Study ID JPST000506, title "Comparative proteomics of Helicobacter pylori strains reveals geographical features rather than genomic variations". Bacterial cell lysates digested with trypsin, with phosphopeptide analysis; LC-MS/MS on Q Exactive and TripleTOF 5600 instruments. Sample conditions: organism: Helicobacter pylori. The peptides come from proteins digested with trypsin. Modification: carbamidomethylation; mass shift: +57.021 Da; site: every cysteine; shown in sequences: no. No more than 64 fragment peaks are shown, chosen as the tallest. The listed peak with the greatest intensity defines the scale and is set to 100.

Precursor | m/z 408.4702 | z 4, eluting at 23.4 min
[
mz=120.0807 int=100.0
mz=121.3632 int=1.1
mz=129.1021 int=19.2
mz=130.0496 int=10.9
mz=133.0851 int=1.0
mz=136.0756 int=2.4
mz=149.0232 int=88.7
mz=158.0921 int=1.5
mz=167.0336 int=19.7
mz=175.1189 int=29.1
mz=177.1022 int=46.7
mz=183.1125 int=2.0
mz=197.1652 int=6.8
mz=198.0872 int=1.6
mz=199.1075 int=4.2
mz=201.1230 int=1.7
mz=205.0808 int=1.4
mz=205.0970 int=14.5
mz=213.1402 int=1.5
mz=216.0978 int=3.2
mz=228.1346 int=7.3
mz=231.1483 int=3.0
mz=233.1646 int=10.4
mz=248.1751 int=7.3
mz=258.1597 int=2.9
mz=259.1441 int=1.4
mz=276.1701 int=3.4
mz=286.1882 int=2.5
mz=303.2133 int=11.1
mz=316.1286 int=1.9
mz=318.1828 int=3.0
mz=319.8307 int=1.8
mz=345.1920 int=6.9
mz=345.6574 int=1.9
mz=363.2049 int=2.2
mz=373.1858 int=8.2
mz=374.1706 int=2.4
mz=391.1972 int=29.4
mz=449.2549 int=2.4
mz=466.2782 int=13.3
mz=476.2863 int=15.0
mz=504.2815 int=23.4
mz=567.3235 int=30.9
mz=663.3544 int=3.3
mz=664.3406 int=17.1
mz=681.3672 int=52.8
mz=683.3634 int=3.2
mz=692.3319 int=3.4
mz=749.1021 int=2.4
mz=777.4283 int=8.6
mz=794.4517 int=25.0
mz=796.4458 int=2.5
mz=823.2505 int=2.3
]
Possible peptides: {"KFDLEGFLNTYKR": "99%"}
PTMs: none | Intensity explained: 70% | Source protein: Ribosomal silencing factor RsfS (rsfS, A0A086RX22) | Location: 94-106
Marked peaks:
[
mz=120.0807 int=100.0 = immonium F
mz=121.3632 int=1.1 = ?
mz=129.1021 int=19.2 = ?
mz=130.0496 int=10.9 = ?
mz=133.0851 int=1.0 = ?
mz=136.0756 int=2.4 = immonium Y
mz=149.0232 int=88.7 = ?
mz=158.0921 int=1.5 = y1-NH3
mz=167.0336 int=19.7 = ?
mz=175.1189 int=29.1 = y1
mz=177.1022 int=46.7 = internal-GF-CO
mz=183.1125 int=2.0 = ?
mz=197.1652 int=6.8 = ?
mz=198.0872 int=1.6 = internal-NT-H2O
mz=199.1075 int=4.2 = ?
mz=201.1230 int=1.7 = ?
mz=205.0808 int=1.4 = ?
mz=205.0970 int=14.5 = internal-GF
mz=213.1402 int=1.5 = ?
mz=216.0978 int=3.2 = internal-NT
mz=228.1346 int=7.3 = internal-LN
mz=231.1483 int=3.0 = ?
mz=233.1646 int=10.4 = ?
mz=248.1751 int=7.3 = a2
mz=258.1597 int=2.9 = b2-H2O
mz=259.1441 int=1.4 = b2-NH3
mz=276.1701 int=3.4 = b2
mz=286.1882 int=2.5 = y2-NH3
mz=303.2133 int=11.1 = y2
mz=316.1286 int=1.9 = ?
mz=318.1828 int=3.0 = internal-GFL
mz=319.8307 int=1.8 = ?
mz=345.1920 int=6.9 = ?
mz=345.6574 int=1.9 = ?
mz=363.2049 int=2.2 = a3
mz=373.1858 int=8.2 = b3-H2O
mz=374.1706 int=2.4 = b3-NH3
mz=391.1972 int=29.4 = b3
mz=449.2549 int=2.4 = y3-NH3
mz=466.2782 int=13.3 = y3
mz=476.2863 int=15.0 = a4
mz=504.2815 int=23.4 = b4
mz=567.3235 int=30.9 = y4
mz=663.3544 int=3.3 = y5-H2O
mz=664.3406 int=17.1 = y5-NH3
mz=681.3672 int=52.8 = y5
mz=683.3634 int=3.2 = ?
mz=692.3319 int=3.4 = ?
mz=749.1021 int=2.4 = ?
mz=777.4283 int=8.6 = y6-NH3
mz=794.4517 int=25.0 = y6
mz=796.4458 int=2.5 = ?
mz=823.2505 int=2.3 = ?
]